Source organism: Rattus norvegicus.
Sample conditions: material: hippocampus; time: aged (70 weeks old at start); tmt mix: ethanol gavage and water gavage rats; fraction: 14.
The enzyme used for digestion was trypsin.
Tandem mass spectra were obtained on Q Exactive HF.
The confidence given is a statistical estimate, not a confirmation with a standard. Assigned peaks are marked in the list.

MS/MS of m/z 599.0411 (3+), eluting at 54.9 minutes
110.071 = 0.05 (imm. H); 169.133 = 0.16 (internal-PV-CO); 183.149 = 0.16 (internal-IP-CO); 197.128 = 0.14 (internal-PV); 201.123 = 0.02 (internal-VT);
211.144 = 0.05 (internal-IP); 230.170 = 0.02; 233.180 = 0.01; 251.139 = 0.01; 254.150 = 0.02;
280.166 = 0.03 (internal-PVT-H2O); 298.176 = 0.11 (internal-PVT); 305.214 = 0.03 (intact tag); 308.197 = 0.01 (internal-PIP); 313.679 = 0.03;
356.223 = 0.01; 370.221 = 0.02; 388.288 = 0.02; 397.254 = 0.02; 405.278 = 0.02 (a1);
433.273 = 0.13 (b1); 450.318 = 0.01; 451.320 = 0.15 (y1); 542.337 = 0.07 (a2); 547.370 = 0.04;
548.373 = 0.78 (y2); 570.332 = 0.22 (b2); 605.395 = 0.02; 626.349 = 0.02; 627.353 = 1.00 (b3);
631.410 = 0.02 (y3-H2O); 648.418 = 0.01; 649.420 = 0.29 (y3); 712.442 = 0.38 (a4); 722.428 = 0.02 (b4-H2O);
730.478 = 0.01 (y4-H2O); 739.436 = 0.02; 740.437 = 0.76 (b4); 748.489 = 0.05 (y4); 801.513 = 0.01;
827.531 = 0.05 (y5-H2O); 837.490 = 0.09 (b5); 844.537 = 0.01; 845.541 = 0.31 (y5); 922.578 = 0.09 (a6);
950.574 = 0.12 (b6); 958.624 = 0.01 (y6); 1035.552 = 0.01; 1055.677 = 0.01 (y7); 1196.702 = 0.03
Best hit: [TMTpro]-QHGIPIPVTPK[TMTpro]
Est. probability: 99%
PTMs: a TMTpro tag on the N-terminus and a TMTpro tag on K11; Molecular formula: C71[13C]14H141N17[15N]4O20; Theoretical neutral mass: 1794.1013 Da; Mass error: +0.1 ppm; Matched intensity: 94%; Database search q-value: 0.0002; Protein match: Argininosuccinate synthase (Ass1, P09034); Protein's organism: Rattus norvegicus; Order not shown by the fragments: none